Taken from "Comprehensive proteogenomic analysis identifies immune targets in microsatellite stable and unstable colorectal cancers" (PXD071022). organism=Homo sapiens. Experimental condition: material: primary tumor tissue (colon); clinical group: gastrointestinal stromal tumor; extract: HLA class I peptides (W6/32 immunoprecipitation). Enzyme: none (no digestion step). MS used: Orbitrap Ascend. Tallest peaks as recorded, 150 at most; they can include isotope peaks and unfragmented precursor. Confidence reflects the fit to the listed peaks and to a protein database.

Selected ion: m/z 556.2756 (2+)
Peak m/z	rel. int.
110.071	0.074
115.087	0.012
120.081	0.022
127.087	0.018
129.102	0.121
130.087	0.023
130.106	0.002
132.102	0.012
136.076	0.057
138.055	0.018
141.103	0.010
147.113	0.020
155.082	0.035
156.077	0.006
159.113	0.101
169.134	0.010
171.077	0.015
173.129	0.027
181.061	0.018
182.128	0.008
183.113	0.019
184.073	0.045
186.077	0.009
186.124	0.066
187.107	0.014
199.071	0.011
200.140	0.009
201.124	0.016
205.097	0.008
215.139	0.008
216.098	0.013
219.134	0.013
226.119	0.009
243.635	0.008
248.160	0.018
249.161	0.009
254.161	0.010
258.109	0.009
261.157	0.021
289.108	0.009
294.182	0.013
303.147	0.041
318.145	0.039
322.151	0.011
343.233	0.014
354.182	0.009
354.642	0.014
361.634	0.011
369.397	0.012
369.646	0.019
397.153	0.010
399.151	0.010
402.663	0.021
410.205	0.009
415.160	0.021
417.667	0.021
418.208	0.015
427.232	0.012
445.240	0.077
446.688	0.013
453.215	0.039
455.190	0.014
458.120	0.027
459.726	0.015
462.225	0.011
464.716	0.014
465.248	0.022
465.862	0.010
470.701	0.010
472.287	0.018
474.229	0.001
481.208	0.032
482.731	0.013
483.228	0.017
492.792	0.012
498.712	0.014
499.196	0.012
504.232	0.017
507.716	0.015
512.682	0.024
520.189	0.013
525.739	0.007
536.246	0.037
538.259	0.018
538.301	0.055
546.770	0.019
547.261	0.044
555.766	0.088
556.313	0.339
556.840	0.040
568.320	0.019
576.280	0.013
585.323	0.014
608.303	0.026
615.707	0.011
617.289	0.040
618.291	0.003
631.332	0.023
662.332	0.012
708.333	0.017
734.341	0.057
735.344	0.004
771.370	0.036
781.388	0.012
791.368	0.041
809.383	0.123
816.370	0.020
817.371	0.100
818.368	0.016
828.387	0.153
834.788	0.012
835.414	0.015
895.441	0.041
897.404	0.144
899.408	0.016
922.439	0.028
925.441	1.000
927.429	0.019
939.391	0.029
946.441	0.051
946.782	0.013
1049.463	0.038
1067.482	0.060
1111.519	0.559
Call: SVPGYYPSNK (99%)
Mods: none | Mass error: +1.9 ppm | Bond coverage: 7 of 9 | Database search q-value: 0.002
Assignments: 129.102 -> y1-H2O | 130.087 -> y1-NH3 | 130.106 -> y1-H2O isotope | 136.076 -> imm Y | 147.113 -> y1 | 159.113 -> a2 | 187.107 -> b2 | 261.157 -> y2 | 318.145 -> internal PGY | 427.232 -> y4-H2O | 445.240 -> y4 | 481.208 -> internal PGYY | 608.303 -> y5 | 771.370 -> y6 | 828.387 -> y7 | 925.441 -> y8